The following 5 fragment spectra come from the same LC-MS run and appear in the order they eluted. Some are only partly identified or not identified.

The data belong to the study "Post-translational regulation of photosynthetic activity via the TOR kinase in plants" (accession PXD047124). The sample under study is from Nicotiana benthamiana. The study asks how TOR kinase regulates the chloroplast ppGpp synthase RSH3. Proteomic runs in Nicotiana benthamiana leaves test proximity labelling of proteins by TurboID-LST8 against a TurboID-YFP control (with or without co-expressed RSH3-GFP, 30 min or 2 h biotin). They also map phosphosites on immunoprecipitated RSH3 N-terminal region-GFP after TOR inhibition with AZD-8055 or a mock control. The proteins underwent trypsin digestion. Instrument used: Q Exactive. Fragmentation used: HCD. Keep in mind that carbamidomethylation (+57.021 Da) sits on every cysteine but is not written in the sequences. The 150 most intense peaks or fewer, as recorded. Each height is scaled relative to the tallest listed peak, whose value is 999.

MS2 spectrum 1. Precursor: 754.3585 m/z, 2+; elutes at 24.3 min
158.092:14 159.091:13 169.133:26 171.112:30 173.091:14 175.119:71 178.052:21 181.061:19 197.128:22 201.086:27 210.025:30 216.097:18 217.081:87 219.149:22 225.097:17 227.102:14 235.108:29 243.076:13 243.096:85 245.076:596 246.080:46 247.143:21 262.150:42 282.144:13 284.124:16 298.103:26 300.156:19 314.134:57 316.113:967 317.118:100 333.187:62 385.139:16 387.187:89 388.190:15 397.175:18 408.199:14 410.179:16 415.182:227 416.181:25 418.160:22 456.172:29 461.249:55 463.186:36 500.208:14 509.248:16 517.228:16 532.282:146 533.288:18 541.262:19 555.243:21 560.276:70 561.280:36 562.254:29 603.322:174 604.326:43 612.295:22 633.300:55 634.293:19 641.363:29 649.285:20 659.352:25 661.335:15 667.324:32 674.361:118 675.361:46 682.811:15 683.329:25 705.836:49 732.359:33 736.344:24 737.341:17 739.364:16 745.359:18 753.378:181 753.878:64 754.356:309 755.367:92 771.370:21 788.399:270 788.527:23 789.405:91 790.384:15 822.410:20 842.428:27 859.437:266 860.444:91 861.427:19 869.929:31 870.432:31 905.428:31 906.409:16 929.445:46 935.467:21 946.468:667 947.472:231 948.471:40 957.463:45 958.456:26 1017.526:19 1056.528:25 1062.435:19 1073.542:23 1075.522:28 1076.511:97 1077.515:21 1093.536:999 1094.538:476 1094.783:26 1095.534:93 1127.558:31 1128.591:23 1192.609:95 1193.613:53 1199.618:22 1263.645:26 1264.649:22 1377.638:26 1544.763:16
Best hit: DEAVFSANAAAQASR, 0.75
Peak annotations: 158.092 -> y1-NH3, 171.112 -> internal AV, 173.091 -> internal EA-CO, 175.119 -> y1, 201.086 -> internal EA, 217.081 -> a2, 219.149 -> internal VF-CO, 235.108 -> internal FS, 245.076 -> b2, 246.080 -> b2+i, 247.143 -> internal VF, 262.150 -> y2, 282.144 -> internal EAV-H2O, 298.103 -> b3-H2O, 300.156 -> internal EAV, 316.113 -> b3, 317.118 -> b3+i, 333.187 -> y3, 387.187 -> a4, 388.190 -> a4+i, 397.175 -> b4-H2O, 415.182 -> b4, 461.249 -> y4, 532.282 -> y5, 533.288 -> y5+i, 562.254 -> b5, 603.322 -> y6, 604.326 -> y6+i, 649.285 -> b6, 674.361 -> y7, 675.361 -> y7+i, 745.359 -> parent-H2O^2, 754.356 -> parent^2, 771.370 -> y8-NH3, 788.399 -> y8, 789.405 -> y8+i, 859.437 -> y9, 860.444 -> y9+i, 929.445 -> y10-NH3, 946.468 -> y10, 947.472 -> y10+i, 948.471 -> y10+2i, 1075.522 -> y11-H2O, 1076.511 -> y11-NH3, 1077.515 -> y11-NH3+i, 1093.536 -> y11, 1094.538 -> y11+i, 1095.534 -> y11+2i, 1192.609 -> y12, 1193.613 -> y12+i, 1263.645 -> y13, 1264.649 -> y13+i

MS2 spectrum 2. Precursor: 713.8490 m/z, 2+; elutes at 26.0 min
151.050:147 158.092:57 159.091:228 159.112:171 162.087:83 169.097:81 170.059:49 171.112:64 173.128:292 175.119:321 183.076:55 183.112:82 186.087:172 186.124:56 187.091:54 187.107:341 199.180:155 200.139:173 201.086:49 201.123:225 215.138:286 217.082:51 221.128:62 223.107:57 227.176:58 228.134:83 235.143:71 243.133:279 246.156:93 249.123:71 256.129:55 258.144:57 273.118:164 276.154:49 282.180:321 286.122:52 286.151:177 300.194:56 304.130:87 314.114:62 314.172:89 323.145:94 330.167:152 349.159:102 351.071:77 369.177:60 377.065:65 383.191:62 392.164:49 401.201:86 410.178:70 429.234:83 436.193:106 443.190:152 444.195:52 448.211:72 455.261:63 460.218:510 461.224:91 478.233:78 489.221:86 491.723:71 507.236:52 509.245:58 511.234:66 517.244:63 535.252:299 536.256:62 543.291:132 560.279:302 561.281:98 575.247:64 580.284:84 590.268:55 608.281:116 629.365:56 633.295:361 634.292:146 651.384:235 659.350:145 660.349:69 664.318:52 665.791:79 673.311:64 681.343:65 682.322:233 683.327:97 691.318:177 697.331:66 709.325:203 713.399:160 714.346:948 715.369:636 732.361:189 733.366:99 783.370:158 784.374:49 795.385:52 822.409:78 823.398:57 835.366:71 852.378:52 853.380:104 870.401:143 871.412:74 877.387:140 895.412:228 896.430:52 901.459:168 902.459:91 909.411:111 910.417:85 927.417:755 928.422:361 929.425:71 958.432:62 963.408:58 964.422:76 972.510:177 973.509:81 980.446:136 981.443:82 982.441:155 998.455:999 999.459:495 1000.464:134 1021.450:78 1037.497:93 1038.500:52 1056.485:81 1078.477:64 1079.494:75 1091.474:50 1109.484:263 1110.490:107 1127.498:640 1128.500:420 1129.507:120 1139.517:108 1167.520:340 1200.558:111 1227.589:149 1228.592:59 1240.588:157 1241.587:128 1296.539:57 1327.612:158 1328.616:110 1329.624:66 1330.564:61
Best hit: VSIEAGSTFGW[Oxidation]EK, 0.75
Peak annotations: 159.091 -> imm W, 159.112 -> a2, 169.097 -> b2-H2O, 187.107 -> b2, 258.144 -> y2-H2O, 276.154 -> y2, 282.180 -> b3-H2O, 300.194 -> b3, 314.172 -> internal IEA, 330.167 -> internal SIE, 401.201 -> internal SIEA, 429.234 -> b4, 460.218 -> y3-H2O, 461.224 -> y3-H2O+i, 478.233 -> y3, 517.244 -> y4-H2O, 535.252 -> y4, 536.256 -> y4+i, 664.318 -> y12^2, 682.322 -> y5, 683.327 -> y5+i, 783.370 -> y6, 784.374 -> y6+i, 852.378 -> y7-H2O, 853.380 -> y7-NH3, 870.401 -> y7, 871.412 -> y7+i, 909.411 -> y8-H2O, 910.417 -> y8-H2O+i, 927.417 -> y8, 928.422 -> y8+i, 929.425 -> y8+2i, 980.446 -> y9-H2O, 981.443 -> y9-H2O+i, 998.455 -> y9, 999.459 -> y9+i, 1000.464 -> y9+2i, 1109.484 -> y10-H2O, 1110.490 -> y10-H2O+i, 1127.498 -> y10, 1128.500 -> y10+i, 1129.507 -> y10+2i, 1240.588 -> y11, 1241.587 -> y11+i, 1327.612 -> y12, 1328.616 -> y12+i, 1329.624 -> y12+2i

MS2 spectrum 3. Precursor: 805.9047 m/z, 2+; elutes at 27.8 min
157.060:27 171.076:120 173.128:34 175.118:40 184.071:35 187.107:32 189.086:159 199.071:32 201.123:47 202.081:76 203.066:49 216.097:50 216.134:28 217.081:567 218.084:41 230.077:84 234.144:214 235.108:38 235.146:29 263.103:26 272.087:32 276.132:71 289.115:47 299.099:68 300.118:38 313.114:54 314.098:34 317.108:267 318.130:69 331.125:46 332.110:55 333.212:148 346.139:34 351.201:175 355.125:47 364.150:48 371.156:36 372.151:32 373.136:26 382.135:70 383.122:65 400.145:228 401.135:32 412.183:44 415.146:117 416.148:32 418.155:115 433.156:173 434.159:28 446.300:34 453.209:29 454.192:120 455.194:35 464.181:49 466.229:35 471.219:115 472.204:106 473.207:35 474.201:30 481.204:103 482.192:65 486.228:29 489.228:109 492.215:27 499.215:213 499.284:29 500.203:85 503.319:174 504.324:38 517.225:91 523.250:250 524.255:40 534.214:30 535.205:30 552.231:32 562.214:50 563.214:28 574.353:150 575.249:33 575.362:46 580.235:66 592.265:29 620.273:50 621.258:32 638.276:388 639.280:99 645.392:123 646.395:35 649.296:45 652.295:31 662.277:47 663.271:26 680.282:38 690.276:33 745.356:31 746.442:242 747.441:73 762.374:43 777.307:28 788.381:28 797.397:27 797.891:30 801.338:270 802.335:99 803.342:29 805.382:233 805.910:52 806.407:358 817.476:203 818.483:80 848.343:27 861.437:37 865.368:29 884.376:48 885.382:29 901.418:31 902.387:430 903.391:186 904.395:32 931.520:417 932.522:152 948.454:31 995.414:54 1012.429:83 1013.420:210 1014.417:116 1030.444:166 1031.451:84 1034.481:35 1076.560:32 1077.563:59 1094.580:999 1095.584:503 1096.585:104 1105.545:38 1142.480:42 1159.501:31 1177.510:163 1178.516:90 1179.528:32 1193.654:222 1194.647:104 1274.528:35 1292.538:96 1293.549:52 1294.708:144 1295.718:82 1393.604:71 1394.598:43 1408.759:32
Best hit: SN[Deamidated]NTVYNATAAGIVSK, 0.70; SNN[Deamidated]TVYNATAAGIVSK, 0.25
The fragments leave the site open.
Peak annotations under the best match: 173.128 -> internal TV-CO, 187.107 -> internal VS, 201.123 -> internal TV, 202.081 -> internal N[Deamidated]N-CO, 203.066 -> b2, 216.097 -> internal NT, 216.134 -> y2-H2O, 230.077 -> internal N[Deamidated]N, 234.144 -> y2, 235.146 -> y2+i, 289.115 -> a3, 299.099 -> b3-H2O, 313.114 -> internal N[Deamidated]NT-H2O, 317.108 -> b3, 331.125 -> internal N[Deamidated]NT, 333.212 -> y3, 400.145 -> b4-H2O, 401.135 -> b4-NH3, 418.155 -> b4, 446.300 -> y4, 489.228 -> a5, 499.215 -> b5-H2O, 500.203 -> b5-NH3, 503.319 -> y5, 504.324 -> y5+i, 517.225 -> b5, 574.353 -> y6, 575.362 -> y6+i, 645.392 -> y7, 646.395 -> y7+i, 652.295 -> a6, 662.277 -> b6-H2O, 680.282 -> b6, 746.442 -> y8, 747.441 -> y8+i, 777.307 -> b7-NH3, 797.397 -> parent-NH3^2, 817.476 -> y9, 818.483 -> y9+i, 848.343 -> b8-NH3, 865.368 -> b8, 931.520 -> y10, 932.522 -> y10+i, 1076.560 -> y11-H2O, 1077.563 -> y11-NH3, 1094.580 -> y11, 1095.584 -> y11+i, 1096.585 -> y11+2i, 1193.654 -> y12, 1194.647 -> y12+i, 1294.708 -> y13, 1295.718 -> y13+i, 1408.759 -> y14

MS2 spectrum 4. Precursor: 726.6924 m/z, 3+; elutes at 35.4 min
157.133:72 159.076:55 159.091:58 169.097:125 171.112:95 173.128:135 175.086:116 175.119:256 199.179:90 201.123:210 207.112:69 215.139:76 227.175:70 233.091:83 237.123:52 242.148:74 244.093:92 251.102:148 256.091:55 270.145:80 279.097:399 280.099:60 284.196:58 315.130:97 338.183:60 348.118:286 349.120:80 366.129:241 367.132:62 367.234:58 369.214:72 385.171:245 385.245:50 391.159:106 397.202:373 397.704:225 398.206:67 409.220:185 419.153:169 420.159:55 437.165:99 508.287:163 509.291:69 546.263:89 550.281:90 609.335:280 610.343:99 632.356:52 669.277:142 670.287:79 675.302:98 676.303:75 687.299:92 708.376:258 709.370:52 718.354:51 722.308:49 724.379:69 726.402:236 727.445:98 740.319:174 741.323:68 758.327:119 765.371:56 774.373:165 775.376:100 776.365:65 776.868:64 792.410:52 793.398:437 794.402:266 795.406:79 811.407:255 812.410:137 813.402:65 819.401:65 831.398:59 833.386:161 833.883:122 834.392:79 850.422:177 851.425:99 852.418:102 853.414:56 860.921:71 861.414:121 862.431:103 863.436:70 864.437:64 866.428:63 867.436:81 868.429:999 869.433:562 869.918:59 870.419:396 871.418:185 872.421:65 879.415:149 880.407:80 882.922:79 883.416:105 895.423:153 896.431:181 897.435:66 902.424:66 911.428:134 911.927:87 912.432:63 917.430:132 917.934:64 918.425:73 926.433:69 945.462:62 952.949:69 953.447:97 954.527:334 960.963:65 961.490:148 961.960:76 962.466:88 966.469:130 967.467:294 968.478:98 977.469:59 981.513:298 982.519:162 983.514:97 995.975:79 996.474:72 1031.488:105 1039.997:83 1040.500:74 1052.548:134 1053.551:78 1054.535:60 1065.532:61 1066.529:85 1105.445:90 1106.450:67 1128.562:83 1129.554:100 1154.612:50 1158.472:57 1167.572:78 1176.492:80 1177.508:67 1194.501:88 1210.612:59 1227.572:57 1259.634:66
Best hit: DGAAVAAQFSEPSGIVEAENGR picked at isotope +3, 0.75
Peak annotations: 175.119 -> y1, 244.093 -> b3, 315.130 -> b4, 546.263 -> y5, 675.302 -> y6, 676.303 -> y6+i, 774.373 -> y7, 775.376 -> y7+i, 831.398 -> b9, 966.469 -> y19^2, 1128.562 -> y11

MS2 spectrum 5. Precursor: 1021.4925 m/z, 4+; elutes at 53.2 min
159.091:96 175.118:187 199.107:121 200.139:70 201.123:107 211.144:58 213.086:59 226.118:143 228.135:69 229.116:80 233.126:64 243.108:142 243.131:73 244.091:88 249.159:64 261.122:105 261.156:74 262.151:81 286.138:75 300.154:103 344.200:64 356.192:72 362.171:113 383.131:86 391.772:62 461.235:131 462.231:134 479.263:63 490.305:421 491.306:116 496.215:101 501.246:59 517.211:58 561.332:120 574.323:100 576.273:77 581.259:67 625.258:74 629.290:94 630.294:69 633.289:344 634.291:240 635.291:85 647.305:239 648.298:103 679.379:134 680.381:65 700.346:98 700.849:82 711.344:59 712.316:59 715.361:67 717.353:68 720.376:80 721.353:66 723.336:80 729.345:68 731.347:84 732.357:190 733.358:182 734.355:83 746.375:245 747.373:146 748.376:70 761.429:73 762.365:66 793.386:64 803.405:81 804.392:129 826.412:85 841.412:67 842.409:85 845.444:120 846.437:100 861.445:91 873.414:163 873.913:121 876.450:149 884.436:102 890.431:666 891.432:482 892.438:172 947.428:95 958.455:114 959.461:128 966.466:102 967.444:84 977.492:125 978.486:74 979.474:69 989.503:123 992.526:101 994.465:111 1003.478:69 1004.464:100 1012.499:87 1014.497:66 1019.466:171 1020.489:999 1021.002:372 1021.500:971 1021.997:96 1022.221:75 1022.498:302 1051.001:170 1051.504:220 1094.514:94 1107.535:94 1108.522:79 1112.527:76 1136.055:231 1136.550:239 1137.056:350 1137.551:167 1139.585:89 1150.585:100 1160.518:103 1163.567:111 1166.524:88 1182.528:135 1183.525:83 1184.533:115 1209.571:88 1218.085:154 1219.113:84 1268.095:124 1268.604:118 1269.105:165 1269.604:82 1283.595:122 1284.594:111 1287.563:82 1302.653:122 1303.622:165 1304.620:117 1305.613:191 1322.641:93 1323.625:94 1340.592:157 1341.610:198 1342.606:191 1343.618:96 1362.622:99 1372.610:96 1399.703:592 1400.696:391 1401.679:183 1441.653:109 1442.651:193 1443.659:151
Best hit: GDPTYLVVENDGTLATYGINAVCTHLGCVVPFNAAENK picked at isotope +3, 0.50; GDPTYLVVEN[Deamidated]DGTLATYGINAVCTHLGCVVPFNAAENK picked at isotope +2, 0.40
The extra dalton could be deamidation or an isotope peak.
Peak annotations under the best match: 261.156 -> y2, 356.192 -> internal GINA, 362.171 -> internal PTY, 461.235 -> y4, 501.246 -> internal PFNAA, 574.323 -> internal PTYLV, 629.290 -> b6-H2O, 630.294 -> b6-H2O+i, 647.305 -> b6, 746.375 -> b7, 747.373 -> b7+i, 748.376 -> b7+2i, 793.386 -> y7, 845.444 -> b8, 873.414 -> y8-NH3, 890.431 -> y8, 891.432 -> y8+i, 892.438 -> y8+2i, 958.455 -> y17^2, 989.503 -> y9, 1051.001 -> y19^2, 1051.504 -> y19^2+i, 1107.535 -> y20^2, 1136.055 -> y21^2, 1136.550 -> y21^2+i, 1137.056 -> y21^2+2i, 1137.551 -> y21^2+3i, 1268.095 -> y23^2, 1268.604 -> y23^2+i, 1269.105 -> y23^2+2i, 1269.604 -> y23^2+3i, 1303.622 -> y24^2, 1305.613 -> y12, 1322.641 -> b25-H2O^2, 1401.679 -> y13-NH3